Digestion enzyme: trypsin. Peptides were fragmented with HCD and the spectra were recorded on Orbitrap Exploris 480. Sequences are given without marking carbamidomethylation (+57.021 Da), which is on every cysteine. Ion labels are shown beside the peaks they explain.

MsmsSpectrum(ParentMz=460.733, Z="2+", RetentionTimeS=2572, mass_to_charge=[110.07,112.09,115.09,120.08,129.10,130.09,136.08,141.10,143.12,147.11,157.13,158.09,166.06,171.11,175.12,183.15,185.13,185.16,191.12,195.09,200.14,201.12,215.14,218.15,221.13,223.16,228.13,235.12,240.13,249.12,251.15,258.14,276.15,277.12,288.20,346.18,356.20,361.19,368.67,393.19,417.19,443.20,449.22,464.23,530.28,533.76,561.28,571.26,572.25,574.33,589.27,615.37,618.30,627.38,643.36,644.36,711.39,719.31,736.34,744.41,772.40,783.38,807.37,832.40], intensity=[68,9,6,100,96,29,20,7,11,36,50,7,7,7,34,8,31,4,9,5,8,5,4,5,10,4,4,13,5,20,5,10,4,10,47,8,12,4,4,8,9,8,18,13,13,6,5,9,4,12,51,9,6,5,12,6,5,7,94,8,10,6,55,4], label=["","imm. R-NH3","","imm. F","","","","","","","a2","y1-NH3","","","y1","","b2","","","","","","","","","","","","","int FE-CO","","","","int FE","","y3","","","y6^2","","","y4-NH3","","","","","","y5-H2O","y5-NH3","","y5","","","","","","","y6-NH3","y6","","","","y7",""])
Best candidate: LAFENGNR
Reliability: secure
Other possibilities: -
Modified residues: none
Elemental formula: C39H61N13O13
Backbone bonds with an ion: 5 of 7